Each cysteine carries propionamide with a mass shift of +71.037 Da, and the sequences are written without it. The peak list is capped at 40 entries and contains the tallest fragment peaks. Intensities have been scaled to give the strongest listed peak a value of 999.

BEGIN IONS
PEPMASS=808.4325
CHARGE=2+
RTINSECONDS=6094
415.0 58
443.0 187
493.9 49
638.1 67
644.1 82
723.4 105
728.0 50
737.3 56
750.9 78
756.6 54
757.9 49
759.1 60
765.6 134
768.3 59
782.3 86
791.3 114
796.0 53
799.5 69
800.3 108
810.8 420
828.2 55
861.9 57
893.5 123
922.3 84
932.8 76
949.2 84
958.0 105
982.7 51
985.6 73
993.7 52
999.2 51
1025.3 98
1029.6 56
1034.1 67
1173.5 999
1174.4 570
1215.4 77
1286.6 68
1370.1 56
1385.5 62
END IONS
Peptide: VMVIPTNEELMIAR
Certainty: fairly high, 90%
Modified residues: none; Elemental formula: C70H122N18O21S2; Intensity explained: 46%; Source protein: Acetate kinase (ackA, A0A4P9CFG8); Location: 376-389; Taxon: Eubacterium maltosivorans; Order not shown by the fragments: V1-M2, P5-R14
Explained peaks:
1173.5 y10+
1286.6 y11+
644.1 y11++
1385.5 y12+
443.0 b4+
737.3 b7-H2O+
799.5 prec-H2O++
800.3 prec-NH3++
1174.4 y10+ iso1

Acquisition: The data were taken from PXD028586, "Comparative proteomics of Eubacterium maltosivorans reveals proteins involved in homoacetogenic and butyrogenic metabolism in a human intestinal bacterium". Sample origin: Eubacterium maltosivorans. The sample: material: cells; time: late exponential phase. Protease used: trypsin. Instrument: LTQ Orbitrap; fragmentation: CID. MS2 resolution: low (0.5 m/z tolerance).